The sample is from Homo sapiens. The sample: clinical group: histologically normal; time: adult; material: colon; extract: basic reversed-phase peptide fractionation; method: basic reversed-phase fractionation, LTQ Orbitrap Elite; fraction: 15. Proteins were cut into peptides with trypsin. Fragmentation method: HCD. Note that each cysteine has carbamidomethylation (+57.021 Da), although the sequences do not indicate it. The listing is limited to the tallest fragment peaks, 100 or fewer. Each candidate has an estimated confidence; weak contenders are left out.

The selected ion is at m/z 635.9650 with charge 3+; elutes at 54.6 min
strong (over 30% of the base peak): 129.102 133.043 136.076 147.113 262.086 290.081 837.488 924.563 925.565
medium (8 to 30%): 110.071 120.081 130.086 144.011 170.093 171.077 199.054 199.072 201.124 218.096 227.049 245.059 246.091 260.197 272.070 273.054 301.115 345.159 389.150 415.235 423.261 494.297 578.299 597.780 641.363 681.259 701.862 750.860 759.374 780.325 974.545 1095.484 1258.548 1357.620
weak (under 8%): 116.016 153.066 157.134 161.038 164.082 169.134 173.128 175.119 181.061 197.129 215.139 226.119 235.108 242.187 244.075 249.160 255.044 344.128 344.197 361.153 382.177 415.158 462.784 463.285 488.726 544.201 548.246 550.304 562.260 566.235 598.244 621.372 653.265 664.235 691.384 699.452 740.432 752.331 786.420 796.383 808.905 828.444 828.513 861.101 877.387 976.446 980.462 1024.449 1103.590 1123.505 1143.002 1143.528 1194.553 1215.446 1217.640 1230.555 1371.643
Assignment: CEVN(+0.98)GQNEHPVFAYLK, 99%
PTMs: deamidation on N4
Precursor mass error: +0.2 ppm
From protein: Glutathione peroxidase 2 (GPX2, P18283)
Position in protein: 105-120
Taxon: Homo sapiens
Neutral mass: 1904.873 Da
Peak identities: 110.071 imm(H), 120.081 imm(F), 129.102 y1-H2O, 130.086 y1-NH3, 133.043 a1, 136.076 imm(Y), 147.113 y1, 169.134 int(PV-CO), 197.129 int(PV), 235.108 int(AY), 242.187 y2-H2O, 260.197 y2, 262.086 a2, 272.070 b2-H2O, 290.081 b2, 301.115 int(N(+0.98)GQ), 344.197 int(PVF), 361.153 a3, 382.177 int(FAY), 389.150 b3, 415.158 int(N(+0.98)GQN), 415.235 int(PVFA), 423.261 y3, 494.297 y4, 578.299 int(PVFAY), 641.363 y5, 691.384 int(PVFAYL), 701.862 y12++, 740.432 y6, 750.860 y13-NH3++, 759.374 y13++, 808.905 y14++, 837.488 y7, 974.545 y8, 1103.590 y9, 1217.640 y10